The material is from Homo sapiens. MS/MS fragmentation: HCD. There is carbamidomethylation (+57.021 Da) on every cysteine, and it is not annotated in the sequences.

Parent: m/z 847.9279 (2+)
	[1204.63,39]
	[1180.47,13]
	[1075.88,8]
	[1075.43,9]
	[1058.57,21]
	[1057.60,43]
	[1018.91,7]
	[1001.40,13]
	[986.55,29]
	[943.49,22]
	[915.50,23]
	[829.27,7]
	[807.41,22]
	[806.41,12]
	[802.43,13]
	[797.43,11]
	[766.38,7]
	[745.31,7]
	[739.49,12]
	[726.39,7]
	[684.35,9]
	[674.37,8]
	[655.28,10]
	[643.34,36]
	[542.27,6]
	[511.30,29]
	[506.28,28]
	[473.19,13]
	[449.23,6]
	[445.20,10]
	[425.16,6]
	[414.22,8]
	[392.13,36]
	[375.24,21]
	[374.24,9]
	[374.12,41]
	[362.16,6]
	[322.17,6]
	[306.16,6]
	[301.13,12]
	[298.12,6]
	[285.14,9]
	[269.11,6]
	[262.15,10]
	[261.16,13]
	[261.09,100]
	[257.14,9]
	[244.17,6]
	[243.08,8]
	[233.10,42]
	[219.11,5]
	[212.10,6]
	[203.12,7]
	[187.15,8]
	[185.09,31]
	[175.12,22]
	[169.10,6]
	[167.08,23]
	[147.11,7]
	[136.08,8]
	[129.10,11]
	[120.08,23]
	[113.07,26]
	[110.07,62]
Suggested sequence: EMMVFAALQYHINK [99%]
Modifications: none; Chemical formula: C77H119N19O20S2; Mass error: +5.4 ppm; Bonds covered: 11 of 13; Source protein: Fermitin family homolog 3 (FERMT3, Q86UX7); Position in protein: 290-303; Neutral mass: 1693.841 Da; Residues the ladder does not order: E1-M2, V4-F5
Matched peaks:
	[1204.63,39] (?)
	[1180.47,13] (?)
	[1075.88,8] (?)
	[1075.43,9] (?)
	[1058.57,21] (?)
	[1057.60,43] (y9)
	[1018.91,7] (?)
	[1001.40,13] (?)
	[986.55,29] (y8)
	[943.49,22] (?)
	[915.50,23] (y7)
	[829.27,7] (?)
	[807.41,22] (?)
	[806.41,12] (?)
	[802.43,13] (y6)
	[797.43,11] (?)
	[766.38,7] (?)
	[745.31,7] (?)
	[739.49,12] (?)
	[726.39,7] (?)
	[684.35,9] (?)
	[674.37,8] (y5)
	[655.28,10] (?)
	[643.34,36] (?)
	[542.27,6] (int. LQYH)
	[511.30,29] (y4)
	[506.28,28] (?)
	[473.19,13] (b4-H2O)
	[449.23,6] (?)
	[445.20,10] (?)
	[425.16,6] (?)
	[414.22,8] (int. YHI)
	[392.13,36] (b3)
	[375.24,21] (?)
	[374.24,9] (y3)
	[374.12,41] (b3-H2O)
	[362.16,6] (int. MMV)
	[322.17,6] (?)
	[306.16,6] (?)
	[301.13,12] (int. YH)
	[298.12,6] (?)
	[285.14,9] (?)
	[269.11,6] (?)
	[262.15,10] (?)
	[261.16,13] (y2)
	[261.09,100] (b2)
	[257.14,9] (?)
	[244.17,6] (?)
	[243.08,8] (b2-H2O)
	[233.10,42] (a2)
	[219.11,5] (int. FA)
	[212.10,6] (?)
	[203.12,7] (?)
	[187.15,8] (?)
	[185.09,31] (?)
	[175.12,22] (?)
	[169.10,6] (?)
	[167.08,23] (?)
	[147.11,7] (y1)
	[136.08,8] (imm Y)
	[129.10,11] (y1-H2O)
	[120.08,23] (imm F)
	[113.07,26] (?)
	[110.07,62] (imm H)